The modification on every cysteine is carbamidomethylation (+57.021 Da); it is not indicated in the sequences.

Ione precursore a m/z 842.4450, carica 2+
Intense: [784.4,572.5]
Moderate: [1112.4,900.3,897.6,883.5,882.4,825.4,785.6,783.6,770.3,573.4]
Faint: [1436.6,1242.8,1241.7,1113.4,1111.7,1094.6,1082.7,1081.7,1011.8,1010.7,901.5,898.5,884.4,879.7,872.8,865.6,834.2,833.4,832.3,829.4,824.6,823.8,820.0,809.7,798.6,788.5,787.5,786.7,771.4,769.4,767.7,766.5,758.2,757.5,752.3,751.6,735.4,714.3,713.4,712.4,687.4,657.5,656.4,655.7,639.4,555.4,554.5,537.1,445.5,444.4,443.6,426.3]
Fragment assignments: y_5 = 572.5; y_6 = 687.4; y_7 = 784.4; y_8 = 897.6; y_9 = 1010.7; y_10 = 1081.7; y_11 = 1241.7; y_14 2+ = 757.5; b_8 = 787.5; b_9 = 900.3; b_11 = 1112.4; y_5-H2O = 554.5; y_7-H2O = 766.5; b_7-H2O = 656.4; b_8-H2O = 769.4; b_8-NH3 = 770.3; b_9-H2O = 882.4; b_9-NH3 = 883.5; b_11-H2O = 1094.6; y_5 isotope = 573.4; y_7-H2O isotope = 767.7; b_8-NH3 isotope = 771.4; y_7 isotope = 785.6; b_8 isotope = 788.5; b_9-NH3 isotope = 884.4; y_8 isotope = 898.5; b_9 isotope = 901.5; y_9 isotope = 1011.8; y_10 isotope = 1082.7; b_11 isotope = 1113.4; y_11 isotope = 1242.8
Rank 1: GLSNACALLPDPARTK
Posterior probability: 0.99
Modifications: only the fixed ones | Elemental formula: C71H122N22O23S | Mass error: -1.2 ppm | Share of listed intensity explained: 75% | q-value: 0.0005 | Protein: Prosaposin (Psap, Q61207) | Protein positions: 343-358 | Taxon: Mus musculus | Measured neutral mass: 1682.875 Da | Residues the ladder does not order: G1-L2, S3-A5, P12-K16

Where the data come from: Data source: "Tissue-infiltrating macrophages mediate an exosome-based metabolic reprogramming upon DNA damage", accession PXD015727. Organism: Mus musculus. Sample conditions: run type: fraction series; material: bone marrow-derived macrophage conditioned medium; medium: serum-free medium; time: 24 hours culture; extract: SDS-PAGE gel slices, in-gel trypsin digest. Protein digestion was performed with trypsin. The instrument was LTQ Orbitrap. Expect fragment mass errors of up to 0.5 m/z.